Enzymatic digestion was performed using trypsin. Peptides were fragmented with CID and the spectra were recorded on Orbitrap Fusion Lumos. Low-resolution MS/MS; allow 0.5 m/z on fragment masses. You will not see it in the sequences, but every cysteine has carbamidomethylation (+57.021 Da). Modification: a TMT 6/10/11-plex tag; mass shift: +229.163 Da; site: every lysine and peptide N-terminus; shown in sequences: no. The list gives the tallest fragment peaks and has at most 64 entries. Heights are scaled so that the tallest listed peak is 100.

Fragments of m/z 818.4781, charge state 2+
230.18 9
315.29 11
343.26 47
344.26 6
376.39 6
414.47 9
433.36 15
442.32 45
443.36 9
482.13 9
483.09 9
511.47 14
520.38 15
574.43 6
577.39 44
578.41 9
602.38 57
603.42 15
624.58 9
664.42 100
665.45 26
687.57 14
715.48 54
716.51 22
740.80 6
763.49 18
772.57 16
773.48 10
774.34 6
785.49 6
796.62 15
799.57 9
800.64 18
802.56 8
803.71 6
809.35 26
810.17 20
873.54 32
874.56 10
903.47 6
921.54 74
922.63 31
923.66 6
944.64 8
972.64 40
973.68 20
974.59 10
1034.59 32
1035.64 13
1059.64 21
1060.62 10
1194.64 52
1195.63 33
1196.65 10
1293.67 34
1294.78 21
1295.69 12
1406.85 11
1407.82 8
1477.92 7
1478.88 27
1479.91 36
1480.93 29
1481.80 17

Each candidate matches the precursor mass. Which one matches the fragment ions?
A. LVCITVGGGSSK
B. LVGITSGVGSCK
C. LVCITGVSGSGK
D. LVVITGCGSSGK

Answer: C, LVCITGVSGSGK. Ion types: b and y; matched: 11 for A, 7 for B, 17 for C and 9 for D.

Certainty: very strong
Ions assigned:
mz,ion
315.29,a1
343.26,b1
376.39,y1
414.47,a2
433.36,y2
442.32,b2
443.36,b2 iso1
520.38,y3
574.43,a3
577.39,y4
578.41,y4 iso1
602.38,b3
603.42,b3 iso1
664.42,y5
665.45,y5 iso1
687.57,a4
715.48,b4
716.51,b4 iso1
763.49,y6
802.56,y7-H2O
809.35,precursor-H2O^2
873.54,b6
874.56,b6 iso1
903.47,y8-H2O
921.54,y8
922.63,y8 iso1
944.64,a7
972.64,b7
973.68,b7 iso1
1034.59,y9
1035.64,y9 iso1
1059.64,b8
1060.62,b8 iso1
1194.64,y10
1195.63,y10 iso1
1293.67,y11
1294.78,y11 iso1